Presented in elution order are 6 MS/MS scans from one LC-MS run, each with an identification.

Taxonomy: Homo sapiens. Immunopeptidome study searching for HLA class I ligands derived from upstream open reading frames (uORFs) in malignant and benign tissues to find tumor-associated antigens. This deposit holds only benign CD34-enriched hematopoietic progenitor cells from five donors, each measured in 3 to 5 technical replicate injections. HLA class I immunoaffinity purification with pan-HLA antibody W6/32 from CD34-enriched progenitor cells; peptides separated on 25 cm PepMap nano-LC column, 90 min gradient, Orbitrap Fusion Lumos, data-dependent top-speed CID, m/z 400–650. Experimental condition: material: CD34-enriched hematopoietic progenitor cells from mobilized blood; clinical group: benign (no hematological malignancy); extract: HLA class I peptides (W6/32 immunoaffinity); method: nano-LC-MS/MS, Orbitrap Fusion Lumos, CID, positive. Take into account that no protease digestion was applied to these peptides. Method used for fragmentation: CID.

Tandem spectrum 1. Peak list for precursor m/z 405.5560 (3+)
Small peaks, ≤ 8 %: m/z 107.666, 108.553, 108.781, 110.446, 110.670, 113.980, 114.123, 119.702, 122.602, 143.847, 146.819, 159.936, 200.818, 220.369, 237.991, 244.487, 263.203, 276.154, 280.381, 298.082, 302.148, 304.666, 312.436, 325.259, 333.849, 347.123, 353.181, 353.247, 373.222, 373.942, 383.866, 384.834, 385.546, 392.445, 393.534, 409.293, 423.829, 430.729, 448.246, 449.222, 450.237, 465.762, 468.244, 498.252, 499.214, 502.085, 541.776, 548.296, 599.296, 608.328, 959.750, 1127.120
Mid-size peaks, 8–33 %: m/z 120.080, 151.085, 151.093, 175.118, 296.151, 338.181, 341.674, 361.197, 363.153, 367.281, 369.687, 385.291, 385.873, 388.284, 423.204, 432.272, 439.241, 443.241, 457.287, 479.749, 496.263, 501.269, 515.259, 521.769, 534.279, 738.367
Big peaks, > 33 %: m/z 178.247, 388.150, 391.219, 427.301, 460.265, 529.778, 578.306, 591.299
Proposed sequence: RGFVFGGRYR (confident, 99%)
Monoisotopic mass: 1213.6469 Da
Assigned peaks:
F immonium 120.080
y1 175.118
y4^2+ 276.154
y5-NH3^2+ 296.151
y5^2+ 304.666
y2 338.181
b3 361.197
y6-NH3^2+ 369.687
b8-NH3^2+ 430.729
a4 432.272
b8^2+ 439.241
b4-NH3 443.241
b4 460.265
y8^2+ 501.269
y9^2+ 529.778
y4-NH3 534.279
y5-NH3 591.299
y5 608.328
y6-NH3 738.367

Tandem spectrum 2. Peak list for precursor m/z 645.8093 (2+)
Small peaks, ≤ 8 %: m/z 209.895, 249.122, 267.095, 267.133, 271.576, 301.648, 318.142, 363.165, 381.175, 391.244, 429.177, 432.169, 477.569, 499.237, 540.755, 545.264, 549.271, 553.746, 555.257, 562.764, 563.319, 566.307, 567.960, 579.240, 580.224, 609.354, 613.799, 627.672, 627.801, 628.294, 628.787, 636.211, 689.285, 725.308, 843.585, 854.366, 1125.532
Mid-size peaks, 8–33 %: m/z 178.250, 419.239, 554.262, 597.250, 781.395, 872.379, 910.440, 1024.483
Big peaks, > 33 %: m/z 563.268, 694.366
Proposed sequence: RYVFQSENTF (confident, 99%)
Monoisotopic mass: 1289.6041 Da
Assigned peaks:
y2-H2O 249.122
y2 267.133
y3-H2O 363.165
y3 381.175
a3 391.244
b3 419.239
SENT internal 432.169
b9-H2O^2+ 554.262
b9^2+ 563.268
b4 566.307
y5-H2O 579.240
y5-NH3 580.224
y5 597.250
b5 694.366
y6 725.308
b6 781.395
y7-H2O 854.366
y7 872.379
b7 910.440
b8 1024.483
b9 1125.532

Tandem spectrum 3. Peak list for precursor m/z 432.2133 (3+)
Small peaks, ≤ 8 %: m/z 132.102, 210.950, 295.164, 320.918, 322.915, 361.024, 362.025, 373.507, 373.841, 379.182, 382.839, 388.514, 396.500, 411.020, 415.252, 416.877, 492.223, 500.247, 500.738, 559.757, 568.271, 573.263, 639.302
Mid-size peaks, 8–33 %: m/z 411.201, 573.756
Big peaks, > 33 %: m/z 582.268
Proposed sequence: FYHKYFNYL (fairly confident, 90%)
Monoisotopic mass: 1293.6182 Da
Assigned peaks:
y1 132.102
y2 295.164
b7-NH3^2+ 492.223
b7^2+ 500.738
b8-H2O^2+ 573.263
b8-NH3^2+ 573.756
b8^2+ 582.268

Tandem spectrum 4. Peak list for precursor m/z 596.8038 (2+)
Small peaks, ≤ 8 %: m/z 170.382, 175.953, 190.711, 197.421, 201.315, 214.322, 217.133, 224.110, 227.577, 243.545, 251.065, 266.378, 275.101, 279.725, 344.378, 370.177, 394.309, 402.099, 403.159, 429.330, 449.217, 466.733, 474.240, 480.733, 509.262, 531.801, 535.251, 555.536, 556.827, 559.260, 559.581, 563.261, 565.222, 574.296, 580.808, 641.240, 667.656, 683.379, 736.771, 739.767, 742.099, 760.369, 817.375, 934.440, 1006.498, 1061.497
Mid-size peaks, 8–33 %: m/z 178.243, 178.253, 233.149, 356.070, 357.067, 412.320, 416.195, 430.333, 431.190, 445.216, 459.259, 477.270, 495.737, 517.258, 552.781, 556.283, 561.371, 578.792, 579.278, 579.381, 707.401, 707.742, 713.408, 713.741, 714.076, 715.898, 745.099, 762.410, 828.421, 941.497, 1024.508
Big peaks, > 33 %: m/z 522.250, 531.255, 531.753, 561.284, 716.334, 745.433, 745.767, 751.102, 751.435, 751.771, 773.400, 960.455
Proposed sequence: APFDREPFTL (confident, 99%)
Monoisotopic mass: 1191.5924 Da
Assigned peaks:
y2 233.149
b4 431.190
y4-H2O 459.259
y4 477.270
b8^2+ 480.733
b9-H2O^2+ 522.250
b9^2+ 531.255
b9^2+ isotope 531.753
y9^2+ 561.284
b6 716.334
y6 762.410
b8 960.455
y8-H2O 1006.498
y8 1024.508
b9 1061.497

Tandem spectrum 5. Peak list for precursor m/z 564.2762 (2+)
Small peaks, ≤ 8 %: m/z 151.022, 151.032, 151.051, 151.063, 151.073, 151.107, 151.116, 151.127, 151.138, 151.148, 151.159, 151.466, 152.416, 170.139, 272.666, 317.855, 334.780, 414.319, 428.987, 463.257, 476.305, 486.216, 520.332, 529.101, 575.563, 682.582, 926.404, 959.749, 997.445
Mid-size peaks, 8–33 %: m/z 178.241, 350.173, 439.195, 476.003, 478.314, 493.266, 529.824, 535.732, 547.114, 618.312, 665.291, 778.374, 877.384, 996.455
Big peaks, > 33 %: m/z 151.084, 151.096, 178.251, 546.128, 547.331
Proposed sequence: VYTDWIM(+15.99)AL (fairly confident, 90%)
Monoisotopic mass: 1126.5369 Da
Assigned peaks:
y3 350.173
y4 463.257
b5 665.291
b6 778.374
b8 996.455

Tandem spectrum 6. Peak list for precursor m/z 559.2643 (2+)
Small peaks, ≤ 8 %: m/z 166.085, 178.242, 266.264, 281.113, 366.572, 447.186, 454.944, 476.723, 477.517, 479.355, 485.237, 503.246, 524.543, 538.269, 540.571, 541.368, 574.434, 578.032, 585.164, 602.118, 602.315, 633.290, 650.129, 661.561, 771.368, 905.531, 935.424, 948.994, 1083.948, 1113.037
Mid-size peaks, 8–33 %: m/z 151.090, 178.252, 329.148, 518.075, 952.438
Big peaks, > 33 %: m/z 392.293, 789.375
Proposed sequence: QEFDIGVYF (fairly confident, 90%)
Monoisotopic mass: 1116.5128 Da
Assigned peaks:
y1 166.085
y2 329.148
y4 485.237
b5 633.290
b7-H2O 771.368
b7 789.375
b8 952.438